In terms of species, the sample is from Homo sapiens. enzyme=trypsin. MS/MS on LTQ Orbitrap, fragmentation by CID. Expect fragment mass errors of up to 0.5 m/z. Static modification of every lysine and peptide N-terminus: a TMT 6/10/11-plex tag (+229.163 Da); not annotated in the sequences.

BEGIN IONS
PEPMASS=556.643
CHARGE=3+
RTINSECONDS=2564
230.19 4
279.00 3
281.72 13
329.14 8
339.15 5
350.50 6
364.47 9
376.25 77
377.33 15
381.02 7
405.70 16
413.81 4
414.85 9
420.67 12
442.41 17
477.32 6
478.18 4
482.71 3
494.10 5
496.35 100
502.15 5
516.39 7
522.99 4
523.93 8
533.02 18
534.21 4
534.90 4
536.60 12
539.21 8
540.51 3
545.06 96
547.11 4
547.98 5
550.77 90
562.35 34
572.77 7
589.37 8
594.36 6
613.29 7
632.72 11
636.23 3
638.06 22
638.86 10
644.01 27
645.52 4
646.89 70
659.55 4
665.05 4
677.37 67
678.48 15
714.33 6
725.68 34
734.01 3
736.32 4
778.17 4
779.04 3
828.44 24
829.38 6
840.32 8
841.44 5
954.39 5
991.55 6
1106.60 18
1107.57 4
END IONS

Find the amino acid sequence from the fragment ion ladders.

The precursor's neutral mass is 1666.907 Da, given m/z 556.643 and charge 3+.

Here is the y series, read from the C-terminus and starting from water plus a proton (19.018):
y1 376.25: +357.23 = K(+229.16)
y2 562.35: +186.10 = W
y3 677.37: +115.02 = D
y4 840.32: +162.95 = Y
y5 954.39: +114.07 = N
What remains between the final y ion and the whole peptide (MH+)? 713.52 = residues not identified by this step

Beginning at a proton (1.007), read the b ions from the N-terminus:
b1 329.14: +328.13 = V with the terminal +229.16
b2 442.41: +113.27 = L/I
b4 613.29: +170.88 = possibly G + N (order not shown)
b5 714.33: +101.04 = T
b6 828.44: +114.11 = N
b7 991.55: +163.11 = Y
b8 1106.60: +115.05 = D
Taking water and the last b ion from MH+ leaves 543.30 = possibly K(+229.16) + W (order not shown)

Combined: VL{170.88}TNYDWK. These steps give only the mass of each gap. L stands for leucine or isoleucine, which have the same mass.

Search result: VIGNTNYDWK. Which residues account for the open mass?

GN weighs 171.064, for the gap of 170.88.
Whole peptide: calculated 1666.908 Da, measured 1666.907.

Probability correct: 99%
Annotated peaks: 281.72 (y2²⁺), 329.14 (b1), 339.15 (y3²⁺), 376.25 (y1), 377.33 (y1 13C), 405.70 (b6-H2O²⁺), 414.85 (b6²⁺), 420.67 (y4²⁺), 442.41 (b2), 496.35 (b7²⁺), 545.06 (b8-H2O²⁺), 550.77 (prec-H2O³⁺), 562.35 (y2), 613.29 (b4), 638.06 (b9-H2O²⁺), 646.89 (b9²⁺), 677.37 (y3), 678.48 (y3 13C), 714.33 (b5), 828.44 (b6), 829.38 (b6 13C), 840.32 (y4), 841.44 (y4 13C), 954.39 (y5), 991.55 (b7), 1106.60 (b8), 1107.57 (b8 13C)